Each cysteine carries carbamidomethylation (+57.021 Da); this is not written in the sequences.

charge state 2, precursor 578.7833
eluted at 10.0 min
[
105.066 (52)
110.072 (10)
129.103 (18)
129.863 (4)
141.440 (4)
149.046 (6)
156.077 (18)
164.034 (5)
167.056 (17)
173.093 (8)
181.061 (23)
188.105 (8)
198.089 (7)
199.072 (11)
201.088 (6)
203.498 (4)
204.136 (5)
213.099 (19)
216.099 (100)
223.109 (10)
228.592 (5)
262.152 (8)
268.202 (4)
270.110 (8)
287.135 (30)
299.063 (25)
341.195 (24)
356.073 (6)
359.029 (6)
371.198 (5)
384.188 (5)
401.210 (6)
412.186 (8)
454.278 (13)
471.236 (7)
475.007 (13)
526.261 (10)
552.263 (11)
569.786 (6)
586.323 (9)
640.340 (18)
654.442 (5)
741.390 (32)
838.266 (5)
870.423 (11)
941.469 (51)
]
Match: SQAETGEIKGH (firm, 99%)
Elemental formula: C47H77N15O19
Mass error: +0.0 ppm
Bonds covered: 8 of 10
Protein: Ribulose bisphosphate carboxylase large chain (rbcL, P06292)
Specificity: one end was not made by the enzyme
Interpreted peaks: 110.072 [imm H]; 156.077 [y1]; 173.093 [int. AE-CO]; 188.105 [a2]; 198.089 [b2-H2O]; 199.072 [b2-NH3]; 201.088 [int. AE]; 213.099 [y2]; 216.099 [b2]; 270.110 [b3-NH3]; 287.135 [b3]; 341.195 [y3]; 371.198 [y7^2]; 454.278 [y4]; 471.236 [y9^2]; 526.261 [y10-H2O^2]; 569.786 [prec-H2O^2]; 640.340 [y6]; 741.390 [y7]; 870.423 [y8]; 941.469 [y9]

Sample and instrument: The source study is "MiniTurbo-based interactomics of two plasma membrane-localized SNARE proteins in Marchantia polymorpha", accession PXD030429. Organism: Marchantia polymorpha. Proteolytic enzyme: trypsin. MS/MS on Q Exactive, fragmentation by HCD.